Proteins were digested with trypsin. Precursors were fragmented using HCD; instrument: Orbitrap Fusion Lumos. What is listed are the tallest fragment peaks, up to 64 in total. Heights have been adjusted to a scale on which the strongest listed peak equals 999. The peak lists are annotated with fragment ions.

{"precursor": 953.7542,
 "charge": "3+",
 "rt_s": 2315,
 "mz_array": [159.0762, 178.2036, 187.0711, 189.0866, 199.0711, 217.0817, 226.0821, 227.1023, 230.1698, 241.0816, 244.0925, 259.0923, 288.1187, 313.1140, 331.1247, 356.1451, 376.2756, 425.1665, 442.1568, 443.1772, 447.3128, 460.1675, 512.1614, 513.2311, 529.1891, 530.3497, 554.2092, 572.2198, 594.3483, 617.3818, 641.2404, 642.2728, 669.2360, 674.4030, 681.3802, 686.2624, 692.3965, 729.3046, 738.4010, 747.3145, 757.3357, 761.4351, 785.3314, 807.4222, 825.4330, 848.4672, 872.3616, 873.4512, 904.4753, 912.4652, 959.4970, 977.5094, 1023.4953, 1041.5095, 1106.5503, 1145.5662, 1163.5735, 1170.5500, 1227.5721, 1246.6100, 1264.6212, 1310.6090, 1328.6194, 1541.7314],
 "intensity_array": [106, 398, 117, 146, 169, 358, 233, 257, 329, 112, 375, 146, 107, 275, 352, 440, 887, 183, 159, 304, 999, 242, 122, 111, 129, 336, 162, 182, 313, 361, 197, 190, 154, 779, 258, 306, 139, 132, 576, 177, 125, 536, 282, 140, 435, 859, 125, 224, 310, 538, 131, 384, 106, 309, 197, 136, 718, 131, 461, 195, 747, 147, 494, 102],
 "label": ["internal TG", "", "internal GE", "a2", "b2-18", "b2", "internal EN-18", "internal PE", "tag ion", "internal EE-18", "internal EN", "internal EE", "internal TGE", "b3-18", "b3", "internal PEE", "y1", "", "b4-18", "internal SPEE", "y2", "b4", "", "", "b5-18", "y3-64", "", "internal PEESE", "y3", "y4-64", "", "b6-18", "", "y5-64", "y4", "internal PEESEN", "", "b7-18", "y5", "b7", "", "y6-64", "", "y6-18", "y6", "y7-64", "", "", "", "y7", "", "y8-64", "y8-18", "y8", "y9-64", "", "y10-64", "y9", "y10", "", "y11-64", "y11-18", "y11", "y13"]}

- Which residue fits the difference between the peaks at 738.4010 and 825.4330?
  Observed difference: 87.0320. Matching residue: serine (S). Residue mass: 87.0320.

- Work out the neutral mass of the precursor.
  Take the m/z, subtract 1.00728, multiply what remains by 3, and you get 2858.241 Da.

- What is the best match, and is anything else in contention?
  SENESLSPEESENVTGEESSGSM(+15.99)AK(+229.16)
Estimated confidence: 0.99

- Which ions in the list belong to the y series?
  y1, y2, y3, y4, y5, y6, y7, y8, y9, y10, y11 and y13.

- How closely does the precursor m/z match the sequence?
  Error -1.5 ppm vs. calculated m/z 953.7556.

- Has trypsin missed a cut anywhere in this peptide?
  Missed cleavages: none.

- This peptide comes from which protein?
  Actin-histidine N-methyltransferase (Setd3, Q91WC0), residues 565 to 589.